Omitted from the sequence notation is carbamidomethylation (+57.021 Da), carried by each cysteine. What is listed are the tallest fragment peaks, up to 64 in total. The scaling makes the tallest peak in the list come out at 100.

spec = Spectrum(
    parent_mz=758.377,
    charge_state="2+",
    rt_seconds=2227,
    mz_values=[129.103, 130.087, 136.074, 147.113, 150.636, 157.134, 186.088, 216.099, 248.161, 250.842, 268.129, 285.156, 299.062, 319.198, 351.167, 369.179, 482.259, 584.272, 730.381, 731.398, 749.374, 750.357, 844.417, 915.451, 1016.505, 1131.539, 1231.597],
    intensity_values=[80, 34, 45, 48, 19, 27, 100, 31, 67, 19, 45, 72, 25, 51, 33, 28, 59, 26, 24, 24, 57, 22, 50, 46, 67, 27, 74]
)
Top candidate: QGVTNTANTFYATK
Chance of being right: 99%
Modified residues: none
Cleavages seen: 10 of 13
Precursor neutral mass: 1514.739 Da
Residues whose order the peaks leave open: Q1-G2, T4-N5, T9-F10
Ions assigned:
129.103  y1-H2O
130.087  y1-NH3
136.074  imm. Y
147.113  y1
186.088  b2
216.099  internal TN
248.161  y2
268.129  b3-NH3
285.156  b3
319.198  y3
369.179  b4-NH3
482.259  y4
584.272  b6-NH3
730.381  y6
749.374  precursor-H2O^2
844.417  y7
915.451  y8
1016.505  y9
1231.597  y11

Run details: The protein sample was treated with trypsin for digestion. The measurements were made on Q Exactive HF.